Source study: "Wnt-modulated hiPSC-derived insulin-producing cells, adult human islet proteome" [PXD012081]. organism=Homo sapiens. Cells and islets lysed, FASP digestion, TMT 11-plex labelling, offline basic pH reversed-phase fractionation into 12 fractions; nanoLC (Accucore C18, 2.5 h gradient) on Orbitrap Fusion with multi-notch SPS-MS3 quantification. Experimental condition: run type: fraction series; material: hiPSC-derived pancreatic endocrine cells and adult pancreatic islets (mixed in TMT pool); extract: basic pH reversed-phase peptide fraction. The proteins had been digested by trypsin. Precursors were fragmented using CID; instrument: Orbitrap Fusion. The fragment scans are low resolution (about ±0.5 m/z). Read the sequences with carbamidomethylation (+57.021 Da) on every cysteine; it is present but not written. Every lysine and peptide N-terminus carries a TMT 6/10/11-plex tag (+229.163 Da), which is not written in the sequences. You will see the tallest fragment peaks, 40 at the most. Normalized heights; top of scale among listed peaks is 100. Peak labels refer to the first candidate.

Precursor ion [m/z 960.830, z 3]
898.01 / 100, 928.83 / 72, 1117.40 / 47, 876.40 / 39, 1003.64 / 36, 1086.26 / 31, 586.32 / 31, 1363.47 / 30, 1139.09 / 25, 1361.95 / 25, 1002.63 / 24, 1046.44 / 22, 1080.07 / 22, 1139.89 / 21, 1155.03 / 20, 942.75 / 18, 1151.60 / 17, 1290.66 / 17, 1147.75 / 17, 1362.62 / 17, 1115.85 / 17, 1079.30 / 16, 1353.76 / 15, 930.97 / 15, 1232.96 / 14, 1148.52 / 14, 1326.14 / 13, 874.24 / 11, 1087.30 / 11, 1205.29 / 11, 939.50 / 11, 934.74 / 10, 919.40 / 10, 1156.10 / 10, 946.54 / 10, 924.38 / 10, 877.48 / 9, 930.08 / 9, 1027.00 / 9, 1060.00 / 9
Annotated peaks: 898.01 = y13++, 876.40 = y7, 1086.26 = b8, 586.32 = b4, 1139.09 = y17-H2O++, 1151.60 = b17++, 1290.66 = y20++, 1115.85 = b16++, 1353.76 = b20++, 1232.96 = b18++, 874.24 = b6, 1087.30 = b8 isotope, 1205.29 = y18++, 946.54 = y14-H2O++, 877.48 = y7 isotope, 1060.00 = b15++
Hits:
* AVADQCPDSACKQDLLAYLQR (99%)
Theoretical neutral mass: 2879.4675 Da
Intensity explained: 43%
Cleavages seen: 11 of 20
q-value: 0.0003
Protein: Catenin alpha-2 (CTNNA2, P26232)
Measured neutral mass: 2879.468 Da
Stretches of unproven order: V2-A3, Q5-C6, P7-D8, S9-D14, L19-Q20